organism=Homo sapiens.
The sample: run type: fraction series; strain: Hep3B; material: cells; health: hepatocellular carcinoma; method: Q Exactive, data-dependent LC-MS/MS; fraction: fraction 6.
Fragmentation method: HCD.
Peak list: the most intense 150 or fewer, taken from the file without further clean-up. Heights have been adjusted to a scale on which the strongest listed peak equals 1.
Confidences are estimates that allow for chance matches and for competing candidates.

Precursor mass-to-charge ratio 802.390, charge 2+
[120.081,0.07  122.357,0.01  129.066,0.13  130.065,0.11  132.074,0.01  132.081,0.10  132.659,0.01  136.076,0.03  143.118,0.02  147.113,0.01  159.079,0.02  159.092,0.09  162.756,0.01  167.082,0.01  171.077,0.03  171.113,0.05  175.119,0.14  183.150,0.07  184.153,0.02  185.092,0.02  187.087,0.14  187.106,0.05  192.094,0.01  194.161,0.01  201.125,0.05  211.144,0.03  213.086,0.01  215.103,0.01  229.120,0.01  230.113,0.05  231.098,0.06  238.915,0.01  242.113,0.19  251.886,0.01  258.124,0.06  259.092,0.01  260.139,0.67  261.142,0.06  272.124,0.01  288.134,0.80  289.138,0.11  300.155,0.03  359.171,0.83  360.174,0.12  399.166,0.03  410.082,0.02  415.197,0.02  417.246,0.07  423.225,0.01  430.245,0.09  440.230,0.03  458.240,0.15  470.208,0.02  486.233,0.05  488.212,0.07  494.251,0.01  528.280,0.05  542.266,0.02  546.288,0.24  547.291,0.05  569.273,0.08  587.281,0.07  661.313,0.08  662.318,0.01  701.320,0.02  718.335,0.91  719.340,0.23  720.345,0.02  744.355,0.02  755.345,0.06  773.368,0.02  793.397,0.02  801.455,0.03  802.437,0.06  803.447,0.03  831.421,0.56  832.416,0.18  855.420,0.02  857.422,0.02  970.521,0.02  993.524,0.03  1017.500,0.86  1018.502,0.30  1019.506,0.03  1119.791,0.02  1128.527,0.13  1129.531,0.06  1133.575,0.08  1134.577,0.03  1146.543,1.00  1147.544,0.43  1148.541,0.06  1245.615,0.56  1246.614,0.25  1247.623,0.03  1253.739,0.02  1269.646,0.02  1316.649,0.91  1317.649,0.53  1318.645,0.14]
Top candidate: TWAVEWLGDELER
Probability: 0.99
Monoisotopic mass: 1602.7678 Da | Matched intensity: 84% | Measured neutral mass: 1602.765 Da
Peaks accounted for: 143.118: internal AV-28, 159.092: imm. W, 171.113: internal AV, 175.119: y1, 201.125: internal VE-28, 229.120: internal VE, 258.124: internal WA, 260.139: a2, 261.142: a2 M+1, 288.134: b2, 289.138: b2 M+1, 300.155: internal AVE, 359.171: b3, 360.174: b3 M+1, 415.197: internal VEW, 417.246: y3, 430.245: a4, 440.230: b4-18, 458.240: b4, 486.233: internal WAVE, 528.280: y4-18, 546.288: y4, 547.291: y4 M+1, 569.273: b5-18, 587.281: b5, 661.313: y5, 662.318: y5 M+1, 718.335: y6, 719.340: y6 M+1, 720.345: y6 M+2, 755.345: b6-18, 773.368: b6, 831.421: y7, 1017.500: y8, 1018.502: y8 M+1, 1019.506: y8 M+2, 1128.527: y9-18, 1129.531: y9-18 M+1, 1146.543: y9, 1147.544: y9 M+1, 1148.541: y9 M+2, 1245.615: y10, 1246.614: y10 M+1, 1247.623: y10 M+2, 1316.649: y11, 1317.649: y11 M+1, 1318.645: y11 M+2